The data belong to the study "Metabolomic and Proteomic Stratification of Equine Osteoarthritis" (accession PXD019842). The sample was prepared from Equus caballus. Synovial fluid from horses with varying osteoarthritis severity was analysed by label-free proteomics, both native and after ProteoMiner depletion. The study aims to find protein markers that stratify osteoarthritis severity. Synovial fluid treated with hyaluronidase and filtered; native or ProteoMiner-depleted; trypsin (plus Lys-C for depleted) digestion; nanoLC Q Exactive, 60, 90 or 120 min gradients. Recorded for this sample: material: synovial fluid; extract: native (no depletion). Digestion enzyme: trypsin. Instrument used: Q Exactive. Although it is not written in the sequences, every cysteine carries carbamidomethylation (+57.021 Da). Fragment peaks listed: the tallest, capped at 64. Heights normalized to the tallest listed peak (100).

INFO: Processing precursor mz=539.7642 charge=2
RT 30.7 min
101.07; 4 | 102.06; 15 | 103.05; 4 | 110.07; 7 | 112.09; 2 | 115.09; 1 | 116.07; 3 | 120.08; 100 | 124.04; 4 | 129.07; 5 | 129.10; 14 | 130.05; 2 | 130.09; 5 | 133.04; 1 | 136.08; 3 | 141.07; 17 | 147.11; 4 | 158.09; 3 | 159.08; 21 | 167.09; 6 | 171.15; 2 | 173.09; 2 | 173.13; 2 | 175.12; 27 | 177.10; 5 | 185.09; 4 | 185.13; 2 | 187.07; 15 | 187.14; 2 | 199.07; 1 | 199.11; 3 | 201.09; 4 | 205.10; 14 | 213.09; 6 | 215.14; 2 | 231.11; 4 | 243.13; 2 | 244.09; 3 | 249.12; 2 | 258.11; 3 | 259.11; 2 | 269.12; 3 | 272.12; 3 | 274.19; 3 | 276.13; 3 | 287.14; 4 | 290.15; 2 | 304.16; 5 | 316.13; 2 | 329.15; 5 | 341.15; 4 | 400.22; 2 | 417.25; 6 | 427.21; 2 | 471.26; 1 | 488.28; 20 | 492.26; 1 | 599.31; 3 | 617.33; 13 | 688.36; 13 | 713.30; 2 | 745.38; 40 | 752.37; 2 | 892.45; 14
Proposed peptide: GEFGAEALER 99%
Modifications: none
Theoretical neutral mass: 1077.5091 Da
Error: +4.4 ppm
Explained intensity: 75%
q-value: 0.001
Precursor neutral mass: 1077.514 Da
Peak assignments: 175.12 y1; 304.16 y2; 417.25 y3; 488.28 y4; 617.33 y5; 688.36 y6; 745.38 y7; 892.45 y8; 187.07 b2; 158.09 y1-NH3; 287.14 y2-NH3; 400.22 y3-NH3; 471.26 y4-NH3; 599.31 y5-H2O; 316.13 b3-H2O; 159.08 a2; 101.07 internal GA-CO; 129.07 internal GA; 173.09 internal AE-CO; 177.10 internal FG-CO; 185.13 internal AL; 201.09 internal AE; 205.10 internal FG; 215.14 internal LE-CO; 243.13 internal LE; 258.11 internal GAE; 272.12 internal AEA; 276.13 internal FGA; 329.15 internal GAEA; 102.06 E immonium; 112.09 R-NH3 immonium; 120.08 F immonium